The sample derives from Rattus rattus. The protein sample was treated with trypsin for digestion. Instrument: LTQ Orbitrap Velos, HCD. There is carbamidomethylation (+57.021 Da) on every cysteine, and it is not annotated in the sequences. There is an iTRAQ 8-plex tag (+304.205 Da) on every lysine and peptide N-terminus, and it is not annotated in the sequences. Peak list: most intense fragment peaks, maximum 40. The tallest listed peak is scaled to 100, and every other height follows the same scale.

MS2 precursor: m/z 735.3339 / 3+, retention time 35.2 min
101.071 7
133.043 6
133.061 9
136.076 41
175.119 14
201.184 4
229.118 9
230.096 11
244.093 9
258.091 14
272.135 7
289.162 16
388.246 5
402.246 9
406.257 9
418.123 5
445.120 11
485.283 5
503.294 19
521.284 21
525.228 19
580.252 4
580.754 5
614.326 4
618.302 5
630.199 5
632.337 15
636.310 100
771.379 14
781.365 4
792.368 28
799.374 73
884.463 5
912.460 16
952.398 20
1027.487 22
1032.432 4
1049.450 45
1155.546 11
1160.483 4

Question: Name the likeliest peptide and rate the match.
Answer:
1. TDDYLDQPCCETINR (prob. 99%)

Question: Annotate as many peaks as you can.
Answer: 101.071: Imm-Q; 133.043: Imm-C(cam); 136.076: Imm-Y; 175.119: y1; 229.118: int(LD); 230.096: int(PC-CO); 244.093: int(DQ); 258.091: int(PC); 272.135: y2-NH3; 289.162: y2; 402.246: y3; 406.257: b1; 418.123: int(PCC); 485.283: y4-H2O; 503.294: y4; 521.284: b2; 525.228: y8++; 580.252: y9-H2O++; 580.754: y9-H2O++ isotope; 614.326: y5-H2O; 618.302: b3-H2O; 632.337: y5; 636.310: b3; 771.379: a4; 781.365: b4-H2O; 792.368: y6; 799.374: b4; 884.463: a5; 912.460: b5; 952.398: y7; 1027.487: b6; 1032.432: y8-NH3; 1049.450: y8; 1155.546: b7; 1160.483: y9-NH3

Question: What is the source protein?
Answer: Rab GDP dissociation inhibitor beta (Gdi2, P50399, Rattus norvegicus), residues 194 to 208.

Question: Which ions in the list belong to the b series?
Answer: b1, b2, b3, b4, b5, b6 and b7.